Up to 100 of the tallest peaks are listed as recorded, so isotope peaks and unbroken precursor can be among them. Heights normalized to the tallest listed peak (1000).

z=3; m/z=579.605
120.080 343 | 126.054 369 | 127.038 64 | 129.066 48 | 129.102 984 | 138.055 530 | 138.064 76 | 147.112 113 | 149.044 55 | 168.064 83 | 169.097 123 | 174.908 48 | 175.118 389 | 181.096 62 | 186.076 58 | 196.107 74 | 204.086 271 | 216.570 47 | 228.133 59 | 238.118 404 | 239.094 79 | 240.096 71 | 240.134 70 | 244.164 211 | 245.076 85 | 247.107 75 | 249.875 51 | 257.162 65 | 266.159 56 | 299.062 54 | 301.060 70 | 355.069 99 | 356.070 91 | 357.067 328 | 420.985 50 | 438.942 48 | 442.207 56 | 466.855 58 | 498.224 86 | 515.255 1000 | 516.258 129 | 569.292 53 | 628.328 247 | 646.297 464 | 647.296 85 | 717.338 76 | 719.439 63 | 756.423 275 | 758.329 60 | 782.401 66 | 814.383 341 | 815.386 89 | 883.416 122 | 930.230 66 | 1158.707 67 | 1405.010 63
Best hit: KQEELKS[Phospho]PAMPQDR, high, 99%
Modified residues: phosphorylation on S7
Share of listed intensity explained: 43%
Cleavages seen: 8 of 13
Species: Xenopus tropicalis
Peak labels: 175.118 y1, 646.297 y5, 717.338 y6, 814.383 y7, 257.162 b2, 515.255 b4, 628.328 b5, 756.423 b6, 883.416 y8-H3PO4, 442.207 y8-H3PO4++, 240.134 b2-NH3, 120.080 b2-H2O++, 498.224 b4-NH3, 169.097 internal PA, 516.258 b4 iso1, 647.296 y5 iso1, 815.386 y7 iso1

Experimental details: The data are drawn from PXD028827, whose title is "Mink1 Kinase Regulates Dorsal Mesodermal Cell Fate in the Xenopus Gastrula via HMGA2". Species: Xenopus tropicalis. Experimental condition: material: whole embryo lysate, soluble fraction; genotype: mink1 crispant; treatment: Cas9 with mink1 sgRNA injection; time: stage 11.5. Data acquired on LTQ Orbitrap Elite.